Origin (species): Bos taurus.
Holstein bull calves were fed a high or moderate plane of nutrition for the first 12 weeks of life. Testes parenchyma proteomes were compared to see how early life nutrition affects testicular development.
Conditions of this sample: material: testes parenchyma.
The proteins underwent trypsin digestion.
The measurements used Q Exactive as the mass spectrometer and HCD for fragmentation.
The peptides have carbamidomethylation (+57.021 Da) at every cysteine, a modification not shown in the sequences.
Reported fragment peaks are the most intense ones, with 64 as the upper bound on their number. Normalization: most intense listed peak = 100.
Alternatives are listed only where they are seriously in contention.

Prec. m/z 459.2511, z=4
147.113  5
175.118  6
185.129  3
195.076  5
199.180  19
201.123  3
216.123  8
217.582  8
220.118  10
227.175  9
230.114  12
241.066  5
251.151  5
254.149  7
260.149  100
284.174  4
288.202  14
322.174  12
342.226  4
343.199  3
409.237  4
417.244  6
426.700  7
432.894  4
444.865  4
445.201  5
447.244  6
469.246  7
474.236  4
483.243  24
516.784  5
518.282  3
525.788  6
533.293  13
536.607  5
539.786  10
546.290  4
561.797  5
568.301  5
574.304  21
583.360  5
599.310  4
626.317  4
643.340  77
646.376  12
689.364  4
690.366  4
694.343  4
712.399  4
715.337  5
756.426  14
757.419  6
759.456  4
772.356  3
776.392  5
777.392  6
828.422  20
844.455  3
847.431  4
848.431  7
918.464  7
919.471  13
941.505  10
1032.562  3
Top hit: ILRAEESAAHLPEEIR
Reliability: very high, 99%
Could also be: none in contention
Modified residues: none | Error: +0.5 ppm | Explained intensity: 38% | Bond coverage: 12 of 15 | Observed mass: 1832.975 Da
Explained peaks:
  175.118 y1 +R
  288.202 y2 +I
  417.244 y3 +E
  546.290 y4 +E
  643.340 y5 +P
  322.174 y5^2
  756.426 y6 +L
  447.244 y7^2 +H
  518.282 y9^2 +AA
  561.797 y10^2 +S
  626.317 y11^2 +E
  536.607 y14^3 +RAE
  574.304 y15^3 +L
  227.175 b2 +IL
  583.360 b5 +RAE
  712.399 b6 +E
  941.505 b9 +SAA
  539.786 b10^2 +H
  199.180 a2
Probable co-eluting peptide: TQILAASYELHK, charge 3, m/z 458.59; its peaks: y1 147.113, b2 230.114, y2 284.174, b3 343.199, y5 689.364, y6 776.392, y7 847.431, y8 918.464